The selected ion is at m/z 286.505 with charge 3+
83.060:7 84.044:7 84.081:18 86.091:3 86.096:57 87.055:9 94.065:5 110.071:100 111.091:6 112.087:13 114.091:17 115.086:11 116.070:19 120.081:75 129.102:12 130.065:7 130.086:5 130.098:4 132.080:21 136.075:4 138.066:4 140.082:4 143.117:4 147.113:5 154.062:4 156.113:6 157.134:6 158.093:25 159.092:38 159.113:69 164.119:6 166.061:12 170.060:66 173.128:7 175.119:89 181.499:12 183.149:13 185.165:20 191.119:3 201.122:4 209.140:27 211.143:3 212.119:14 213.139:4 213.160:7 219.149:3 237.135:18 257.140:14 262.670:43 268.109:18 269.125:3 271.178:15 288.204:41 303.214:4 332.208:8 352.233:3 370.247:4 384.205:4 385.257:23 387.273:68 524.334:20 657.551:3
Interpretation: SVFHVIR
Est. probability: 0.95
PTMs: none
Elemental formula: C40H64N12O9
Calculated mass: 856.4919 Da
Explained intensity: 61%
Taxon: Toxoplasma gondii
Observed mass: 856.493 Da
Order taken from the database: S1-F3
Identified fragments: 175.119 -> y1, 288.204 -> y2, 387.273 -> y3, 524.334 -> y4, 262.670 -> y4++, 158.093 -> y1-NH3, 271.178 -> y2-NH3, 370.247 -> y3-NH3, 159.113 -> a2, 185.165 -> internal-VI-CO, 209.140 -> internal-HV-CO, 213.160 -> internal-VI, 237.135 -> internal-HV, 384.205 -> internal-VFH, 86.096 -> L/I immonium, 110.071 -> H immonium, 112.087 -> R-NH3 immonium, 120.081 -> F immonium

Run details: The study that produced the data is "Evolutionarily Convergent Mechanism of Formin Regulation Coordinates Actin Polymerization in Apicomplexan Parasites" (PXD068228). Sample from Toxoplasma gondii ME49. Peptides were produced with trypsin as the protease. Instrument: Orbitrap Eclipse.